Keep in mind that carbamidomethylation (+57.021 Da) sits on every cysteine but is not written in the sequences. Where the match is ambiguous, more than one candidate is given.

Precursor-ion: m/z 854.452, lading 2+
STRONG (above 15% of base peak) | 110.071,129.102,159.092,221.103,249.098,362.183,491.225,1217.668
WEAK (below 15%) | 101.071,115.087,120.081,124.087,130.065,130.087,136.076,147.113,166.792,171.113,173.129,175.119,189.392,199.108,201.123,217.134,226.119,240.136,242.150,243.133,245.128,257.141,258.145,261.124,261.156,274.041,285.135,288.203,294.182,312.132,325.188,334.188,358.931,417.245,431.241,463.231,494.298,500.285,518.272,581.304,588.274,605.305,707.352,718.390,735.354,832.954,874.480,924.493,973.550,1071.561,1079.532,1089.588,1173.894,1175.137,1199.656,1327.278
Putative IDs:
#1 [-17.0265]-QHLEPFVGVLSSHFK | 0.99
Elemental formula: C81H118N20O21 | Calculated mass: 1706.8780 Da | Protein: Ubiquitin carboxyl-terminal hydrolase 47 (USP47, Q96K76) | Protein positions: 1067-1081 | Organism: Homo sapiens | Neutral mass: 1706.889 Da | Order not fixed by the main ion series: Q1-H2, G8-V9
Annotation: 147.113: y1; 294.182: y2; 431.241: y3; 518.272: y4; 605.305: y5; 718.390: y6; 874.480: y8; 973.550: y9; 1217.668: y11; 249.098: b2; 362.183: b3; 491.225: b4; 588.274: b5; 735.354: b6; 129.102: y1-H2O; 130.087: y1-NH3; 1199.656: y11-H2O; 221.103: a2; 334.188: a3; 463.231: a4; 707.352: a6; 173.129: internal LS-CO; 201.123: internal LS; 217.134: internal PF-CO; 243.133: internal LE; 245.128: internal PF; 257.141: internal HF-CO; 285.135: internal HF; 312.132: internal SSH; 500.285: internal PFVGV; 101.071: imm(Q); 110.071: imm(H); 120.081: imm(F)

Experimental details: Sampled organism(s): Homo sapiens. Recorded for this sample: clinical group: histologically normal; time: adult; material: CD8+ T cells; extract: basic reversed-phase peptide fractionation; method: basic reversed-phase fractionation, LTQ Orbitrap Velos; fraction: 22. Peptides were generated by digestion with trypsin. How were the ions fragmented? By HCD.